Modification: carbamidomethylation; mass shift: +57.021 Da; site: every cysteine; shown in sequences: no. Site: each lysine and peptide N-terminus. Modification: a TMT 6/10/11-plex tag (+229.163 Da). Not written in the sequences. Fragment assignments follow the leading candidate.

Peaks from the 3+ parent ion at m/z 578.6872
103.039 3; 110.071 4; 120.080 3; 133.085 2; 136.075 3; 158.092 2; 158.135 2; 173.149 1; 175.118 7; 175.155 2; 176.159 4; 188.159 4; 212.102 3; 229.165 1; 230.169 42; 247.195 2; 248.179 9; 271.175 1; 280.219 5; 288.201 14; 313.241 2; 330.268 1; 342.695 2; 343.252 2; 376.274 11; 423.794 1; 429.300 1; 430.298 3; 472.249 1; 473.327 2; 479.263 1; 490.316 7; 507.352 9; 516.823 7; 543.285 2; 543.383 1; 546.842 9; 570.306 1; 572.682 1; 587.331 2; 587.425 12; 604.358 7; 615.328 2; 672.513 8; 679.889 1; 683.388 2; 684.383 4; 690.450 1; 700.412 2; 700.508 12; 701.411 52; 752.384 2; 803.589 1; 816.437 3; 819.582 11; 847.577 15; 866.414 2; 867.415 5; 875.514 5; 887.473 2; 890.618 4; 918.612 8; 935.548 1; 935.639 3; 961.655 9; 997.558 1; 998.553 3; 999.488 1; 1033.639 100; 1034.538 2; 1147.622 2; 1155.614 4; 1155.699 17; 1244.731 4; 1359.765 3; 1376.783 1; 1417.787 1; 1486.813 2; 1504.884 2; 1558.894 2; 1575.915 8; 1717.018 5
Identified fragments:
1033.639  b5
701.411  y4
230.169  intact tag
847.577  b3
587.425  b1
700.508  b2
819.582  a3
376.274  y1
672.513  a2
918.612  b4
490.316  y2
604.358  y3
890.618  a4
684.383  y4-NH3
1244.731  b7
816.437  y5
120.080  imm F
212.102  int PN
887.473  y6
1034.538  y7
587.331  y3-NH3
1147.622  y8
342.695  y4-NH3^2+
679.889  b8^2+
572.682  parent-H2O^3+
Sequence: KLFADPNNK
ID confidence: 99%
Other candidates: -
Chemical formula: C71[13C]12H135N16[15N]3O20; Mass error: -2.7 ppm; Bonds covered: 8 of 8; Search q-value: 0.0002; Source protein: SCP domain-containing protein (NEMVEDRAFT_v1g188590, A7SDQ2); Order not shown by the fragments: none

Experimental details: Sample: Nematostella vectensis. Conditions of this sample: material: decellularized mesoglea (extracellular matrix). Proteins were subjected to digestion with trypsin. The instrument was Q Exactive.